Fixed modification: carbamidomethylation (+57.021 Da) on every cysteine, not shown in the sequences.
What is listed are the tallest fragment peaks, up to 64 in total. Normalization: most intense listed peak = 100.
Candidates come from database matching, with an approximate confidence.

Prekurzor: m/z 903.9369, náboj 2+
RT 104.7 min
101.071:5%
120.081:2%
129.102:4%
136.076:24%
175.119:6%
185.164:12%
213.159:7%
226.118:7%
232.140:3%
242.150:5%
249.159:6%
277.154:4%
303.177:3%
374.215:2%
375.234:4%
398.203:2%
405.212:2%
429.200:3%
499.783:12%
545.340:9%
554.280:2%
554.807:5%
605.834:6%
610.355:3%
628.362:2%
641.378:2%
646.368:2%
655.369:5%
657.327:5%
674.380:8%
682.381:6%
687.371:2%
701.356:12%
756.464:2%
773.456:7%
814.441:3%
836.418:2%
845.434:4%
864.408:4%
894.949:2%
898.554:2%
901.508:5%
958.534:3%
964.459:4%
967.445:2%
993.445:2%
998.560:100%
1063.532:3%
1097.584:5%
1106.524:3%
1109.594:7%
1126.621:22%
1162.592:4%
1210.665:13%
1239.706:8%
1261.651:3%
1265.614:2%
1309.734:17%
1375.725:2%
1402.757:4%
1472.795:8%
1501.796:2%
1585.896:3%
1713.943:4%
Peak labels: [(175.119, "y1"), (232.140, "y2"), (303.177, "y3"), (374.215, "y4"), (701.356, "y7"), (814.441, "y8"), (967.445, "y9"), (1265.614, "y12"), (429.200, "b4"), (993.445, "b9"), (1106.524, "b10"), (101.071, "imm(Q)")]
Shortlist:
- ALEDIGQLELPETAAGR with an aluminium ion in place of three protons (+23.958 Da) (unlocalised), 40%
- something else, 60%
Neutral mass: 1805.859 Da

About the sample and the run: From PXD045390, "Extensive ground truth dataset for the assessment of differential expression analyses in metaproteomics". Digestion was done with trypsin. Instrument: Orbitrap Exploris 480 (fragmentation by HCD).